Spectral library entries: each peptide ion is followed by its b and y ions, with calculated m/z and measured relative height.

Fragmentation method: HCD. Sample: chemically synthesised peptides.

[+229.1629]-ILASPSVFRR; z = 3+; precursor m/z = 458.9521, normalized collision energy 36
• 175.119, 999 y1
• 239.648, 40 y3^2
• 289.182, 60 y4^2
• 331.220, 30 y2
• 332.698, 20 y5^2
• 343.254, 430 b1
• 381.224, 380 y6^2
• 424.741, 110 y7^2
• 456.338, 629 b2
• 460.259, 120 y8^2
• 478.288, 80 y3
• 516.801, 400 y9^2
• 527.375, 779 b3
• 577.357, 50 y4
• 600.869, 110 b9^2
• 614.407, 639 b4
• 664.389, 110 y5
• 761.442, 240 y6
• 798.492, 110 b6
• 848.474, 70 y7
• 897.561, 30 b7
• 919.511, 80 y8
• 1032.595, 50 y9
• 1044.629, 20 b8

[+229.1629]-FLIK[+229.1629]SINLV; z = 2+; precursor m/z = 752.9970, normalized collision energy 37
• 231.170, 40 y2
• 377.239, 290 b1
• 480.836, 190 b4^2
• 490.323, 270 b2
• 524.352, 410 b5^2
• 580.894, 340 b6^2
• 603.407, 190 b3
• 637.915, 999 b7^2
• 694.458, 310 b8^2
• 902.587, 120 y6
• 960.665, 30 b4
• 1015.671, 80 y7
• 1047.697, 30 b5
• 1128.755, 80 y8
• 1274.824, 10 b7

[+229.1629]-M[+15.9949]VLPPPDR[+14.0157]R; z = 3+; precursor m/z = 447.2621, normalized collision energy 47
• 173.121, 500 y2^2
• 175.119, 649 y1
• 279.161, 110 y4^2
• 327.688, 310 y5^2
• 345.236, 230 y2
• 376.214, 230 y6^2
• 377.206, 999 b1
• 460.263, 20 y3
• 476.274, 629 b2
• 557.315, 100 y4
• 589.358, 120 b3
• 654.368, 120 y5
• 751.421, 40 y6

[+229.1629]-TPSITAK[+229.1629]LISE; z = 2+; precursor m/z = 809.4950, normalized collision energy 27
• 331.218, 779 b1
• 461.261, 10 y4
• 515.303, 30 b3
• 579.368, 170 b7^2
• 628.387, 90 b4
• 635.910, 360 b8^2
• 644.390, 120 y10^2
• 692.452, 999 b9^2
• 729.434, 40 b5
• 735.968, 380 b10^2
• 818.518, 70 y5
• 889.556, 60 y6
• 990.603, 110 y7
• 1103.687, 30 y8
• 1190.719, 20 y9
• 1287.772, 769 y10

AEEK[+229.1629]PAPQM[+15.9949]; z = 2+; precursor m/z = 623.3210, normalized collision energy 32
• 166.053, 130 y1
• 201.087, 30 b2
• 294.112, 60 y2
• 344.197, 10 b4^2
• 391.165, 789 y3
• 392.724, 60 b5^2
• 428.242, 50 b6^2
• 458.760, 20 y6^2
• 462.202, 40 y4
• 476.769, 40 b7^2
• 540.798, 70 b8^2
• 687.387, 579 b4
• 784.440, 110 b5
• 855.477, 999 b6
• 1080.589, 100 b8

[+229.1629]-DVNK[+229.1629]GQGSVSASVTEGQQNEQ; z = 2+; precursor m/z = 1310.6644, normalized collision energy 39
• 147.076, 300 y1
• 276.119, 70 y2
• 345.197, 729 b1
• 390.162, 100 y3
• 444.266, 190 b2
• 518.221, 70 y4
• 558.308, 260 b3
• 715.904, 719 b10^2
• 751.422, 659 b11^2
• 794.938, 999 b12^2
• 844.473, 270 b13^2
• 894.996, 210 b14^2
• 915.566, 330 b4
• 933.391, 20 y8
• 959.518, 150 b15^2
• 972.588, 210 b5
• 988.028, 160 b16^2
• 1052.058, 80 b17^2
• 1100.646, 330 b6
• 1116.087, 30 b18^2
• 1157.668, 180 b7
• 1173.109, 30 b19^2
• 1244.700, 320 b8
• 1343.768, 190 b9
• 1430.800, 150 b10
• 1501.838, 150 b11
• 1588.870, 150 b12
• 1687.938, 60 b13
• 1918.028, 30 b15

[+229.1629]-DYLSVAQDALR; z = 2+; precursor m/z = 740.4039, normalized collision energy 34
• 175.119, 480 y1
• 288.203, 40 y2
• 345.197, 500 b1
• 359.240, 999 y3
• 474.267, 50 y4
• 508.260, 250 b2
• 602.326, 50 y5
• 621.345, 310 b3
• 673.363, 140 y6
• 708.377, 260 b4
• 772.431, 100 y7
• 807.445, 340 b5
• 859.463, 250 y8
• 878.482, 220 b6
• 972.547, 160 y9
• 1006.541, 80 b7
• 1121.568, 400 b8
• 1135.611, 280 y10
• 1192.605, 110 b9
• 1305.689, 80 b10

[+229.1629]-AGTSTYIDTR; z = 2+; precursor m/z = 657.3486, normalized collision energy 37
• 175.119, 90 y1
• 276.167, 999 y2
• 301.207, 60 b1
• 358.229, 30 b2
• 391.194, 10 y3
• 459.276, 40 b3
• 546.308, 40 b4
• 647.356, 110 b5
• 810.419, 120 b6
• 855.421, 10 y7
• 923.504, 40 b7
• 1013.490, 40 y9
• 1038.531, 320 b8
• 1139.578, 20 b9

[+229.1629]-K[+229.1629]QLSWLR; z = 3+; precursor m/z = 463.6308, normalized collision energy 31
• 175.119, 736 y1
• 288.203, 18 y2
• 294.218, 175 b1^2
• 358.247, 175 b2^2
• 414.789, 193 b3^2
• 458.305, 754 b4^2
• 474.282, 35 y3
• 551.345, 999 b5^2
• 561.314, 140 y4
• 587.428, 18 b1
• 607.887, 631 b6^2
• 674.398, 105 y5
• 802.457, 158 y6
• 915.603, 35 b4

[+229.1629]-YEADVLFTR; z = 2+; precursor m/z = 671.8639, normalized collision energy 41
• 175.119, 460 y1
• 276.167, 70 y2
• 393.234, 120 b1
• 423.235, 50 y3
• 522.276, 160 b2
• 536.319, 60 y4
• 593.313, 90 b3
• 635.388, 410 y5
• 708.340, 999 b4
• 750.414, 20 y6
• 807.409, 340 b5
• 821.452, 100 y7
• 920.493, 140 b6
• 950.494, 60 y8
• 1067.561, 20 b7